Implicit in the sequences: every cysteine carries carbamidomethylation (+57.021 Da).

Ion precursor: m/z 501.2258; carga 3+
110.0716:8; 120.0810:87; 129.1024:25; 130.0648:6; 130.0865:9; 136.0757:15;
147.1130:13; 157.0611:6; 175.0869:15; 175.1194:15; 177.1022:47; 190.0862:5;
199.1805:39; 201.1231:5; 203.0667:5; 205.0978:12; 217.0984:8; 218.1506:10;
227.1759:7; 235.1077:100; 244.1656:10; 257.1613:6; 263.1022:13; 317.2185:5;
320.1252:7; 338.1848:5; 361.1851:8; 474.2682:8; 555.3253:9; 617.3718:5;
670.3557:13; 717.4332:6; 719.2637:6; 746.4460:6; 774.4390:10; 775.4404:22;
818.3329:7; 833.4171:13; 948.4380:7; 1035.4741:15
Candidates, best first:
1. DFGFSDYDTHVAK (prob. 0.99)
Modifications: none
Mass error: +2.3 ppm
Explained intensity: 68%
Cleavages seen: 10 of 12
Measured neutral mass: 1500.656 Da
Assignments:
110.0716:8 [imm H]; 120.0810:87 [imm F]; 129.1024:25 [y1-H2O]; 130.0648:6 [n/a]; 130.0865:9 [y1-NH3]; 136.0757:15 [imm Y];
147.1130:13 [y1]; 157.0611:6 [n/a]; 175.0869:15 [n/a]; 175.1194:15 [n/a]; 177.1022:47 [int. FG-CO]; 190.0862:5 [n/a];
199.1805:39 [n/a]; 201.1231:5 [y2-NH3]; 203.0667:5 [int. SD]; 205.0978:12 [int. FG]; 217.0984:8 [n/a]; 218.1506:10 [y2];
227.1759:7 [n/a]; 235.1077:100 [a2]; 244.1656:10 [n/a]; 257.1613:6 [n/a]; 263.1022:13 [b2]; 317.2185:5 [y3];
320.1252:7 [b3]; 338.1848:5 [int. THV]; 361.1851:8 [n/a]; 474.2682:8 [n/a]; 555.3253:9 [y5]; 617.3718:5 [n/a];
670.3557:13 [y6]; 717.4332:6 [n/a]; 719.2637:6 [n/a]; 746.4460:6 [n/a]; 774.4390:10 [n/a]; 775.4404:22 [n/a];
818.3329:7 [n/a]; 833.4171:13 [y7]; 948.4380:7 [y8]; 1035.4741:15 [y9]

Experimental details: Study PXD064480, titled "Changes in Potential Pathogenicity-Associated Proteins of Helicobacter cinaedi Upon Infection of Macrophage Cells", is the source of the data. The biological source of the sample is Helicobacter cinaedi CCUG 18818 = ATCC BAA-847. Recorded for this sample: strain: ATCC BAA-847. The peptides come from proteins digested with trypsin. Data were collected on Q Exactive HF.